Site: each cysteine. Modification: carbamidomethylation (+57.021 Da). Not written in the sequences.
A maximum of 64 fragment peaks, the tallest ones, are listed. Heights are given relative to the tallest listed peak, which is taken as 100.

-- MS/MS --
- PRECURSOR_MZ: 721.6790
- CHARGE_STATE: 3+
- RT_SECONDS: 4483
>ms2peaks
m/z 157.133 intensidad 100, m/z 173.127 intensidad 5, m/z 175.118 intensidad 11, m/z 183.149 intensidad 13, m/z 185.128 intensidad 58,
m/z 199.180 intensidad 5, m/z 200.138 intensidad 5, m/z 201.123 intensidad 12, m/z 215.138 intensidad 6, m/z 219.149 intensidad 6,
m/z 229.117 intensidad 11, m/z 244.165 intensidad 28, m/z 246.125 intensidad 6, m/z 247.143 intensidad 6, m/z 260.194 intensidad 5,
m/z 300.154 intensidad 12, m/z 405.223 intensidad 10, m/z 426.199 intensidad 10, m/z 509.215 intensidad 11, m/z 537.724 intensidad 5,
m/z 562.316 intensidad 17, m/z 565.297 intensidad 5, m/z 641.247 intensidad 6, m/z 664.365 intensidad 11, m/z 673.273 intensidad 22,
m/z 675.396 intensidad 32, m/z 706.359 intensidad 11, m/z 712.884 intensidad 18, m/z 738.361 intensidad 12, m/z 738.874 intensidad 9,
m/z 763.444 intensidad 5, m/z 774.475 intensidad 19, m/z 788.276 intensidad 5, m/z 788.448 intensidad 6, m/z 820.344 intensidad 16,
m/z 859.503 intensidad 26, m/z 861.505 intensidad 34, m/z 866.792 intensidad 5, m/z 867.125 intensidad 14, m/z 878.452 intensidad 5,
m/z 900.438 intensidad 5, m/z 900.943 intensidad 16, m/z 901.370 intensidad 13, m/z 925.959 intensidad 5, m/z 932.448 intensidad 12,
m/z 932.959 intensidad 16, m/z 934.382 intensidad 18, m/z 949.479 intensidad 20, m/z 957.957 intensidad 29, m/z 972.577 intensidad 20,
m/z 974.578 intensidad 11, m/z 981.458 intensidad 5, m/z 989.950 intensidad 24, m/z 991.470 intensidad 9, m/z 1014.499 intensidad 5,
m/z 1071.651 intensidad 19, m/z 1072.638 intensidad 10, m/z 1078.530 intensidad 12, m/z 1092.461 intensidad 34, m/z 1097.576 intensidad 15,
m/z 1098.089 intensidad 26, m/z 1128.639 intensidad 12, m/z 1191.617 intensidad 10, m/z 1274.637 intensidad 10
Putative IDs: {"ALDSSDVHM(ox)IEADVVM(ox)GTLK": "very high, 99%"}
Modified residues: oxidation on M9 and oxidation on M16
Formula: C90H151N23O34S2
Monoisotopic mass: 2162.0235 Da
Error: -3.9 ppm
Bonds covered: 11 of 19
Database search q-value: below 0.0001
Observed mass: 2162.015 Da
Stretches of unproven order: A1-L2, S4-V7, H8-M9, M16-T18, L19-K20
Ion assignments: a2 (157.133); b2 (185.128); y4-NH3++ (201.123); y2 (260.194); b3 (300.154); y5 (565.297); y6 (664.365); y13-CH4SO++ (706.359); y13++ (738.361); y7 (763.444); y8 (878.452); y17-CH4SO++ (900.438); y17++ (932.448); y9 (949.479); y18-CH4SO++ (957.957); y18++ (989.950); y10 (1078.530); y11 (1191.617)

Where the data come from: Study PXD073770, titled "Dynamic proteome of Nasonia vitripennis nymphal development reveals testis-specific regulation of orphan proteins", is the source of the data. Material from Nasonia vitripennis was analysed. Protease: trypsin. Spectrometer: Q Exactive HF.